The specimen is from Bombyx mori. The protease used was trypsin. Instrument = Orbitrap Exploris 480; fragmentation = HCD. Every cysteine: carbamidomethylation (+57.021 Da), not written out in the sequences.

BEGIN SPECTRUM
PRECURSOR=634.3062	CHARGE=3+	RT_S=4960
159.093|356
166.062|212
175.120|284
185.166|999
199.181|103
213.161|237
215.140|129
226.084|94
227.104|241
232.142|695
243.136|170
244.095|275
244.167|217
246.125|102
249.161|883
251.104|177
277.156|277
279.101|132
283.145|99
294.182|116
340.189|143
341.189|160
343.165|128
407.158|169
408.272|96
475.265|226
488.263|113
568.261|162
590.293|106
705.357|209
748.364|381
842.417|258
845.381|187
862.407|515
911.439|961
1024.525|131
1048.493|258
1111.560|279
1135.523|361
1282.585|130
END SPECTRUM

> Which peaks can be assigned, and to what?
[(185.17, "a2"), (232.14, "y2"), (862.41, "y8"), (748.36, "y7"), (1135.52, "y10"), (159.09, "imm(W)"), (175.12, "y1"), (244.10, "int. QD"), (1048.49, "y9"), (213.16, "b2"), (475.27, "y4"), (845.38, "y8-NH3"), (251.10, "int. DY-CO"), (407.16, "int. QDY"), (568.26, "y10(2+)"), (279.10, "int. DY"), (1282.59, "y11"), (343.17, "int. VQD"), (590.29, "y5")]

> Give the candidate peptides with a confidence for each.
* LVQDYFSWNGTDKDGR	high

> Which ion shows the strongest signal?
The peak at m/z 185.166 belongs to a2, i.e. the first 2 residues (LV), charge 1+, minus CO.

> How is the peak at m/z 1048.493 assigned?
The signal at m/z 1048.493 corresponds to y9, namely the last 9 residues (WNGTDKDGR), charge 1+.

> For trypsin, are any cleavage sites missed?
The enzyme failed to cut after K13, giving a count of 1.